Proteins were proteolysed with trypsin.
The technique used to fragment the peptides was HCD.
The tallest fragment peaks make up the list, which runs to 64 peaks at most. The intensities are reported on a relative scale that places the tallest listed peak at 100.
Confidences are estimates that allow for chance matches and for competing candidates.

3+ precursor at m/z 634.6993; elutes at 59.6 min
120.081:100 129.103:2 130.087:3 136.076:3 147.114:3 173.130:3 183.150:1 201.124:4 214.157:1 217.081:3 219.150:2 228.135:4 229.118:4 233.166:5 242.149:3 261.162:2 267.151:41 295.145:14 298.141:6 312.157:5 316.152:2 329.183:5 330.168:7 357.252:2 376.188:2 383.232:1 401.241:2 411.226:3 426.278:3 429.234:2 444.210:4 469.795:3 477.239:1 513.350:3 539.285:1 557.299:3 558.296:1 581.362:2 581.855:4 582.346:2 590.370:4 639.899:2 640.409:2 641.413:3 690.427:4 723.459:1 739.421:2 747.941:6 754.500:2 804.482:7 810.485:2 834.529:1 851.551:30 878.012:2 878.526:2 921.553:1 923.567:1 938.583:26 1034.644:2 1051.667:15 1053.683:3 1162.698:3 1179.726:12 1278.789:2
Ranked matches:
  FFIDTVQLSPLQRPIK, probability 99%
Mods: none
Backbone bonds with an ion: 14 of 15
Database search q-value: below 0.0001
Fragment assignments:
y1 147.114
y3 357.252
y4 513.350
y5 641.413
y6 754.500
y7 851.551
y7 2+ 426.278
y8 938.583
y8 2+ 469.795
y9 1051.667
y10 1179.726
y10 2+ 590.370
y11 1278.789
y11 2+ 639.899
y12 2+ 690.427
y13 2+ 747.941
y14 2+ 804.482
y15 2+ 878.012
b2 295.145
y1-H2O 129.103
y1-NH3 130.087
y7-NH3 834.529
y8-NH3 921.553
y9-NH3 1034.644
y10-NH3 1162.698
y10-H2O 2+ 581.362
y10-NH3 2+ 581.855
y13-NH3 2+ 739.421
a2 267.151
internal TV-CO 173.130
internal TV 201.124
internal QL-CO 214.157
internal DT 217.081
internal VQ 228.135
internal ID 229.118
internal FI-CO 233.166
internal QL 242.149
internal FI 261.162
internal DTV-H2O 298.141
internal IDT-H2O 312.157
internal DTV 316.152
internal TVQ 329.183
internal IDT 330.168
internal FID 376.188
internal IDTV 429.234
internal DTVQ 444.210
internal FIDT 477.239
immonium F 120.081